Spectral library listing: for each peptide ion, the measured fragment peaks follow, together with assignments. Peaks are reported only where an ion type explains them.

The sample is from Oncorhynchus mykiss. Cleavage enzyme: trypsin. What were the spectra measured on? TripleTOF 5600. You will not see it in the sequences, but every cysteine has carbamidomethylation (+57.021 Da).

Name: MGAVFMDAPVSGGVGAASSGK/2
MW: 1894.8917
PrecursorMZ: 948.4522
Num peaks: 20
228.137 4 internal GAV
260.109 65 b3
359.177 11 b4
449.239 23 y5
506.236 15 b5
577.302 38 y7
637.287 6 b6
676.362 19 y8
733.385 15 y9
752.324 8 b7
790.403 13 y10
823.342 11 b8
859.443 6 y11-H2O
877.433 36 y11
1073.559 100 y13
1126.601 6 y14-H2O
1144.583 19 y14
1241.588 4 y15-H2O
1259.602 35 y15
1390.657 32 y16
Probability correct: 99%

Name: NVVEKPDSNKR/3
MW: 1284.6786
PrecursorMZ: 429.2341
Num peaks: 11
214.117 16 b2
229.118 4 internal VE
313.185 7 b3
504.284 16 y4
619.318 7 y5
698.354 3 y6-H2O
699.342 4 y6-NH3
716.363 100 y6
844.458 7 y7
973.502 10 y8
1072.574 88 y9
Probability correct: 99%

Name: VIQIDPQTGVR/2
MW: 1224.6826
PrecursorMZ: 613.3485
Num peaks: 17
213.157 7 b2
242.152 8 internal IQ
329.190 5 y6 2+
331.209 6 y3
341.220 19 b3
357.176 3 internal QID
432.253 6 y4
507.278 2 y9 2+
543.285 2 y5-NH3
569.323 2 b5
640.331 4 y6-NH3
657.367 100 y6
755.369 1 y7-NH3
772.398 28 y7
885.479 38 y8
995.514 12 y9-H2O
1013.540 35 y9
Probability correct: 99%

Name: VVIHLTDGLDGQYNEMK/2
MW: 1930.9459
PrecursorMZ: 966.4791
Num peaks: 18
278.151 12 y2
389.179 12 y3-H2O
407.155 18 internal YNE
407.189 12 y3
421.293 34 a4
449.284 56 b4
521.242 18 y4
778.442 25 b7
869.381 43 y7
1063.595 12 b10
1120.582 12 b11
1154.498 43 y10
1248.675 8 b12
1269.518 25 y11
1370.599 100 y12
1466.662 25 y13-NH3
1483.700 56 y13
1620.713 13 y14
Probability correct: 99%

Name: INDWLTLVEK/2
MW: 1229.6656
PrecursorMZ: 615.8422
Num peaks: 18
210.122 5 b2-H2O
215.139 14 internal LT
230.076 7 internal ND
258.145 38 y2-H2O
274.119 9 internal DW-CO
276.155 12 y2
300.173 9 internal WL
302.113 12 internal DW
343.167 41 b3
375.229 12 y3
416.159 17 internal NDW
488.309 24 y4
589.356 82 y5
702.437 100 y6
888.519 75 y7
1003.539 96 y8
1100.558 12 y9-NH3
1117.586 76 y9
Probability correct: 99%